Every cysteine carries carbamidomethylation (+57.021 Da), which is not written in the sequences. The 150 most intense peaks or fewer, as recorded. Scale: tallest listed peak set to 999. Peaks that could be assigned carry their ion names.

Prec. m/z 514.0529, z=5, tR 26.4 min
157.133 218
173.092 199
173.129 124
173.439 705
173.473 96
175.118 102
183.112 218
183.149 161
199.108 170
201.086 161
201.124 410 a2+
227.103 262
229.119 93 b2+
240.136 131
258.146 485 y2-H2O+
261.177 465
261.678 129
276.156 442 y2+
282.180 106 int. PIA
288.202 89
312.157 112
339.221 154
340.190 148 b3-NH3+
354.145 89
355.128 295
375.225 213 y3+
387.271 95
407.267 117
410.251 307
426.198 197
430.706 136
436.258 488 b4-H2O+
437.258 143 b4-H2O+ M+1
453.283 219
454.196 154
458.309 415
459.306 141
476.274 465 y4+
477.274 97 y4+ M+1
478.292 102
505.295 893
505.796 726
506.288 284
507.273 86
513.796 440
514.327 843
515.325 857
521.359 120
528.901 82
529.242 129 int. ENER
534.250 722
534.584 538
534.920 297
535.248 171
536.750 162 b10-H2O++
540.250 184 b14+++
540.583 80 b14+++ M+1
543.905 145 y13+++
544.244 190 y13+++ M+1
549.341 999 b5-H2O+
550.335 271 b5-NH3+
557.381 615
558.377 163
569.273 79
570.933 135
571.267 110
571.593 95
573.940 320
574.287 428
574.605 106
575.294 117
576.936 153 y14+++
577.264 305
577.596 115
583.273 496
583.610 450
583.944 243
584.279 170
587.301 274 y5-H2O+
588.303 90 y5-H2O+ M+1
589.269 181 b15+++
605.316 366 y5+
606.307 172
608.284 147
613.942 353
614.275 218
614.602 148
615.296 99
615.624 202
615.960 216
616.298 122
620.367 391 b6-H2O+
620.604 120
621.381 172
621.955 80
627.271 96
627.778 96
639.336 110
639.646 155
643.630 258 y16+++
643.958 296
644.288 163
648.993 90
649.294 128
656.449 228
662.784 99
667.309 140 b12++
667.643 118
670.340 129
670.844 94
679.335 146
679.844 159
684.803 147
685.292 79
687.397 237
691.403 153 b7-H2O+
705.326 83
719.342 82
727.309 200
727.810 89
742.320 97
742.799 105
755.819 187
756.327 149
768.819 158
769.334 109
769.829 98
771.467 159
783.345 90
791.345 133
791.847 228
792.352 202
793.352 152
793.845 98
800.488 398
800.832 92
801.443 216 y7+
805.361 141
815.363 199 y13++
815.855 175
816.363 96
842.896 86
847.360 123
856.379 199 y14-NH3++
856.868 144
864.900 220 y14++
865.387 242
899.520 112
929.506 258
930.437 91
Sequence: EVKPIAAEVDENERFPVETVEK and a calcium ion in place of two protons (+37.947 Da), position not fixed by the fragments
Estimated confidence: uncertain
Could also be: nothing close

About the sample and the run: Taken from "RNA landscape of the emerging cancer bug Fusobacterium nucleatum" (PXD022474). The sample comes from Fusobacterium nucleatum subsp. nucleatum ATCC 23726. Experimental condition: strain: ATCC 23726. Cleaved with trypsin. The measurements used Orbitrap Fusion as the mass spectrometer and HCD for fragmentation.